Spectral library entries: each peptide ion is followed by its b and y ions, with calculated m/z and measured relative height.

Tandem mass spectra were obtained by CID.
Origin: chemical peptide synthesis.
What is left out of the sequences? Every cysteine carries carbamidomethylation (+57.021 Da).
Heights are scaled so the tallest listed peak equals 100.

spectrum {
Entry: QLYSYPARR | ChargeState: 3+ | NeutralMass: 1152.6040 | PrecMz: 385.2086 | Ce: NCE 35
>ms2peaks
peak(456.738, 100) <y(7)++>
peak(375.206, 97) <y(6)++>
peak(331.690, 39) <y(5)++>
peak(250.159, 17) <y(4)++>
peak(242.150, 12) <b(2)>
peak(513.280, 12) <y(8)++>
peak(499.310, 11) <y(4)>
peak(175.119, 11) <y(1)>
peak(490.253, 6) <b(8)++>
peak(402.257, 2) <y(3)>
peak(492.245, 1) <b(4)>
peak(405.213, 1) <b(3)>
peak(166.114, 1) <y(2)++>
peak(655.309, 1) <b(5)>
peak(823.398, 1) <b(7)>
peak(752.361, 1) <b(6)>
}

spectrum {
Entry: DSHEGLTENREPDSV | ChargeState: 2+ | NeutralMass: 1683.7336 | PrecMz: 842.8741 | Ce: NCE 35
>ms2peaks
peak(740.321, 100) <b(7)>
peak(740.819, 100) <b(13)++>
peak(785.361, 92) <y(14)++>
peak(741.845, 81) <y(13)++>
peak(784.335, 68) <b(14)++>
peak(1216.580, 53) <y(11)>
peak(1046.475, 51) <y(9)>
peak(1268.550, 38) <b(11)>
peak(639.273, 33) <b(6)>
peak(816.385, 31) <y(7)>
peak(945.427, 23) <y(8)>
peak(683.305, 19) <b(12)++>
peak(469.168, 17) <b(4)>
peak(1345.623, 16) <y(12)>
peak(417.198, 15) <y(4)>
peak(634.779, 14) <b(11)++>
peak(702.342, 13) <y(6)>
peak(869.364, 11) <b(8)>
peak(1139.508, 10) <b(10)>
peak(526.189, 9) <b(5)>
peak(1159.559, 9) <y(10)>
peak(340.125, 8) <b(3)>
peak(983.406, 7) <b(9)>
peak(492.207, 3) <b(9)++>
peak(673.315, 2) <y(12)++>
peak(580.283, 2) <y(10)++>
peak(435.185, 1) <b(8)++>
peak(320.145, 1) <y(3)>
peak(473.217, 1) <y(8)++>
peak(1482.682, 1) <y(13)>
peak(1480.630, 1) <b(13)>
peak(1567.662, 1) <b(14)>
}

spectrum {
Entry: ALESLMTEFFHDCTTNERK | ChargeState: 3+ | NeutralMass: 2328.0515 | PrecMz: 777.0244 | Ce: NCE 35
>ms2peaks
peak(908.393, 100) <y(14)++>
peak(908.425, 100) <y(7)>
peak(1072.972, 75) <y(17)++>
peak(1008.451, 66) <y(16)++>
peak(842.873, 45) <y(13)++>
peak(964.935, 27) <y(15)++>
peak(792.349, 9) <y(12)++>
peak(727.828, 8) <y(11)++>
peak(654.294, 5) <y(10)++>
peak(580.759, 4) <y(9)++>
peak(514.287, 4) <b(5)>
peak(645.328, 3) <b(6)>
peak(746.375, 3) <b(7)>
peak(711.324, 2) <b(12)++>
peak(454.716, 2) <y(7)++>
peak(1013.930, 2) <b(17)++>
peak(748.395, 2) <y(6)>
peak(303.214, 2) <y(2)>
peak(401.203, 2) <b(4)>
peak(314.171, 2) <b(3)>
peak(512.230, 2) <y(8)++>
peak(647.347, 1) <y(5)>
peak(1023.452, 1) <y(8)>
peak(1421.641, 1) <b(12)>
peak(546.299, 1) <y(4)>
peak(1129.514, 1) <y(18)++>
peak(1091.980, 1) <b(18)++>
peak(892.387, 1) <b(15)++>
peak(875.418, 1) <b(8)>
peak(1022.486, 1) <b(9)>
peak(1307.580, 1) <y(10)>
peak(1160.511, 1) <y(9)>
peak(949.408, 1) <b(16)++>
peak(1306.614, 1) <b(11)>
peak(1169.555, 1) <b(10)>
peak(432.257, 1) <y(3)>
peak(324.177, 1) <y(5)++>
peak(1454.648, 1) <y(11)>
peak(841.863, 1) <b(14)++>
peak(1583.691, 1) <y(12)>
peak(1783.767, 1) <b(15)>
peak(1684.738, 1) <y(13)>
peak(1581.671, 1) <b(13)>
}

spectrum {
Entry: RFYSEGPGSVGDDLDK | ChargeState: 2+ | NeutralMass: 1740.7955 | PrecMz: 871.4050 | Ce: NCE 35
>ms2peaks
peak(1252.559, 100) <b(12)>
peak(1367.586, 87) <b(13)>
peak(683.315, 78) <b(5)>
peak(1080.511, 67) <b(10)>
peak(1595.697, 65) <b(15)>
peak(490.251, 65) <y(4)>
peak(1059.495, 58) <y(11)>
peak(662.299, 48) <y(6)>
peak(848.400, 47) <y(8)>
peak(1480.670, 43) <b(14)>
peak(740.336, 40) <b(6)>
peak(981.442, 38) <b(9)>
peak(375.224, 30) <y(3)>
peak(761.368, 29) <y(7)>
peak(684.297, 22) <b(13)++>
peak(837.389, 22) <b(7)>
peak(1002.474, 18) <y(10)>
peak(905.421, 15) <y(9)>
peak(1137.532, 15) <b(11)>
peak(798.352, 13) <b(15)++>
peak(467.240, 12) <b(3)>
peak(894.410, 11) <b(8)>
peak(262.140, 9) <y(2)>
peak(453.214, 8) <y(9)++>
peak(793.354, 7) <y(15)++>
peak(554.272, 7) <b(4)>
peak(1275.570, 6) <y(13)>
peak(1585.702, 6) <y(15)>
peak(605.278, 5) <y(5)>
peak(638.289, 5) <y(13)++>
peak(569.270, 5) <b(11)++>
peak(491.225, 5) <b(9)++>
peak(626.783, 5) <b(12)++>
peak(1438.633, 5) <y(14)>
peak(530.251, 2) <y(11)++>
peak(1188.538, 1) <y(12)>
peak(304.177, 1) <b(2)>
}

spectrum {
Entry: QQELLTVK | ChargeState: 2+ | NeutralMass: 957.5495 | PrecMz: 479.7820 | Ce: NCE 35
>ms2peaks
peak(347.229, 100) <y(3)>
peak(460.313, 70) <y(4)>
peak(702.440, 26) <y(6)>
peak(573.397, 20) <y(5)>
peak(246.181, 8) <y(2)>
peak(147.113, 3) <y(1)>
peak(257.124, 3) <b(2)>
peak(812.451, 1) <b(7)>
peak(351.723, 1) <y(6)++>
peak(612.335, 1) <b(5)>
peak(386.167, 1) <b(3)>
peak(499.251, 1) <b(4)>
peak(830.498, 1) <y(7)>
peak(713.383, 1) <b(6)>
peak(230.660, 1) <y(4)++>
}

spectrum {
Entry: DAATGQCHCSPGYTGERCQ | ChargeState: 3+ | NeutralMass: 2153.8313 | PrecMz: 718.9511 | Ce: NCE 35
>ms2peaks
peak(534.232, 100) <y(9)++>
peak(898.849, 95) <y(15)++>
peak(949.372, 90) <y(16)++>
peak(649.272, 62) <y(5)>
peak(703.267, 60) <b(13)++>
peak(750.320, 55) <y(6)>
peak(1004.888, 46) <b(18)++>
peak(704.267, 42) <b(7)>
peak(753.790, 33) <b(14)++>
peak(1067.458, 32) <y(9)>
peak(1088.388, 25) <b(10)>
peak(984.891, 21) <y(17)++>
peak(806.308, 19) <y(13)++>
peak(913.383, 19) <y(7)>
peak(846.823, 17) <b(16)++>
peak(463.208, 15) <y(3)>
peak(593.224, 15) <b(11)++>
peak(924.873, 15) <b(17)++>
peak(592.251, 15) <y(4)>
peak(621.735, 14) <b(12)++>
peak(970.405, 14) <y(8)>
peak(544.236, 11) <b(6)>
peak(544.698, 11) <b(10)++>
peak(870.338, 11) <y(14)++>
peak(258.108, 10) <b(3)>
peak(359.156, 10) <b(4)>
peak(782.301, 9) <b(15)++>
peak(375.664, 8) <y(6)++>
peak(577.748, 8) <y(10)++>
peak(501.182, 6) <b(9)++>
peak(841.326, 5) <b(8)>
peak(726.293, 5) <y(12)++>
peak(457.195, 5) <y(7)++>
peak(1001.356, 5) <b(9)>
peak(485.706, 4) <y(8)++>
peak(416.178, 4) <b(5)>
peak(307.107, 3) <y(2)>
peak(1020.409, 2) <y(18)++>
peak(1242.463, 2) <b(12)>
peak(421.167, 1) <b(8)++>
peak(1185.441, 1) <b(11)>
peak(1154.490, 1) <y(10)>
peak(325.140, 1) <y(5)++>
peak(232.108, 1) <y(3)++>
peak(1692.638, 1) <b(16)>
peak(1314.520, 1) <y(11)>
}

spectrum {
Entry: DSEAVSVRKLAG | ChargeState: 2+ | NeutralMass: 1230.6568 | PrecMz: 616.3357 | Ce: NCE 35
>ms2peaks
peak(730.457, 100) <y(7)>
peak(558.822, 96) <y(11)++>
peak(543.301, 66) <b(10)++>
peak(829.525, 40) <y(8)>
peak(403.146, 35) <b(4)>
peak(450.785, 34) <y(9)++>
peak(578.820, 33) <b(11)++>
peak(544.357, 24) <y(5)>
peak(515.306, 20) <y(10)++>
peak(900.562, 19) <y(9)>
peak(972.511, 17) <b(9)>
peak(643.425, 16) <y(6)>
peak(502.214, 14) <b(5)>
peak(589.246, 12) <b(6)>
peak(332.109, 11) <b(3)>
peak(844.416, 10) <b(8)>
peak(415.266, 9) <y(8)++>
peak(388.255, 6) <y(4)>
peak(203.066, 4) <b(2)>
peak(1029.605, 3) <y(10)>
peak(365.732, 2) <y(7)++>
peak(260.160, 2) <y(3)>
peak(688.315, 2) <b(7)>
peak(1085.595, 1) <b(10)>
peak(322.216, 1) <y(6)++>
peak(422.712, 1) <b(8)++>
peak(1116.637, 1) <y(11)>
}